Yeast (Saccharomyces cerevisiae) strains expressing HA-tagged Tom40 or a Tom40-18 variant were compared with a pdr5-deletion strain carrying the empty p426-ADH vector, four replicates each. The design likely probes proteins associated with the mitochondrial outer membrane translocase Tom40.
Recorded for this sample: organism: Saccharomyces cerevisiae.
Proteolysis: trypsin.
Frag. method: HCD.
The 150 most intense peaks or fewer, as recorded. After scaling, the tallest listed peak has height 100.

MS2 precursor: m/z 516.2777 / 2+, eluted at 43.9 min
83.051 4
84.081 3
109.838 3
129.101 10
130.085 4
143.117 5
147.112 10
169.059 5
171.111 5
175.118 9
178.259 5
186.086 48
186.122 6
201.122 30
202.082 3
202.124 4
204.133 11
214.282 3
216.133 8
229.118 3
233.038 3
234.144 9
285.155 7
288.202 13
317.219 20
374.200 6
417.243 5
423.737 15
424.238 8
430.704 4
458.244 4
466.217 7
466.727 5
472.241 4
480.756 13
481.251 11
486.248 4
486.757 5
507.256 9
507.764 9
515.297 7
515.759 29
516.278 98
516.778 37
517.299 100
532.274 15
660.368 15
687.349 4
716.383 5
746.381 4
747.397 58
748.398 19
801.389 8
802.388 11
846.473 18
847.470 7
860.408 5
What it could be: {"ANVSKDELR": "99%"}
Elemental formula: C42H74N14O16 | Theoretical neutral mass: 1030.5407 Da | Precursor mass error: +0.1 ppm | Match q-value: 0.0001 | Neutral mass: 1030.541 Da
Fragment annotation: {"175.12": "y1", "288.20": "y2", "417.24": "y3", "532.27": "y4", "660.37": "y5", "747.40": "y6", "374.20": "y6²⁺", "846.47": "y7", "423.74": "y7²⁺", "480.76": "y8²⁺", "186.09": "b2", "285.16": "b3", "472.24": "y8-NH3²⁺", "169.06": "b2-NH3", "507.76": "prec-NH3²⁺", "516.28": "prec²⁺", "216.13": "internal SK", "84.08": "Imm-K-NH3", "424.24": "y7²⁺+i", "516.78": "prec²⁺+i", "748.40": "y6+i", "847.47": "y7+i"}